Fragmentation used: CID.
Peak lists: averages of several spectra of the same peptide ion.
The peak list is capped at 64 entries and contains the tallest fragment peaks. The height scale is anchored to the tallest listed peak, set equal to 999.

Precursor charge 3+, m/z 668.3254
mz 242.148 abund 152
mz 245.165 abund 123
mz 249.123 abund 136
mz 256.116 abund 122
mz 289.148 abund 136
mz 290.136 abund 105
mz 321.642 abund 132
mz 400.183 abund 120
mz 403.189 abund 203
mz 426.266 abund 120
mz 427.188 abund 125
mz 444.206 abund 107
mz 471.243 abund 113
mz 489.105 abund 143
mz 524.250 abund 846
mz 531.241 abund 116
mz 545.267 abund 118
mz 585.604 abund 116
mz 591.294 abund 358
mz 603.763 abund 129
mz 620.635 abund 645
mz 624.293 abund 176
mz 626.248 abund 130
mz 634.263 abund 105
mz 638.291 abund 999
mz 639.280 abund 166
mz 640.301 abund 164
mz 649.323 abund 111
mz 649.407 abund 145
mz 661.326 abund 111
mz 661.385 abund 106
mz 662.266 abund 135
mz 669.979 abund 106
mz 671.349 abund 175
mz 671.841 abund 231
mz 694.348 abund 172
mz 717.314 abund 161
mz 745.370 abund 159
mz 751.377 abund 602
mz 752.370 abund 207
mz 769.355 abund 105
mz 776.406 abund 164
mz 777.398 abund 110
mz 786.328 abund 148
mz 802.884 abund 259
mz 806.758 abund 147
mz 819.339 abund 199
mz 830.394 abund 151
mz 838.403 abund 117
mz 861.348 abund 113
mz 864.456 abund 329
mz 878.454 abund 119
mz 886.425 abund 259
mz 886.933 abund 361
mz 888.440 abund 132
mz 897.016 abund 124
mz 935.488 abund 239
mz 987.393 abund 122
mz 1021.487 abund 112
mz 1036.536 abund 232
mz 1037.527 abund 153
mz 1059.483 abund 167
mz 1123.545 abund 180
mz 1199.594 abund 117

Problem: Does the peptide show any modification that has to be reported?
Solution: The answer is yes: deamidation on N6.

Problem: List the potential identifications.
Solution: SGSPAN[Deamidated]FAAYTALLNPHDR, 0.99

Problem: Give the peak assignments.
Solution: {"290.136": "y2", "400.183": "b5", "524.250": "y4", "591.294": "y10-18(2+)", "638.291": "y5", "662.266": "b7", "671.349": "y12(2+)", "671.841": "y12(2+) 13C", "751.377": "y6", "752.370": "y6 13C", "786.328": "b9-18", "864.456": "y7", "886.425": "y16(2+)", "886.933": "y16(2+) 13C", "935.488": "y8", "1036.536": "y9", "1037.527": "y9 13C", "1199.594": "y10"}

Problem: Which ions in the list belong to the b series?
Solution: b5 and b7.

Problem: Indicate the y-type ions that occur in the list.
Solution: y2, y4, y5, y6, y7, y8, y9, y10, y12 and y16.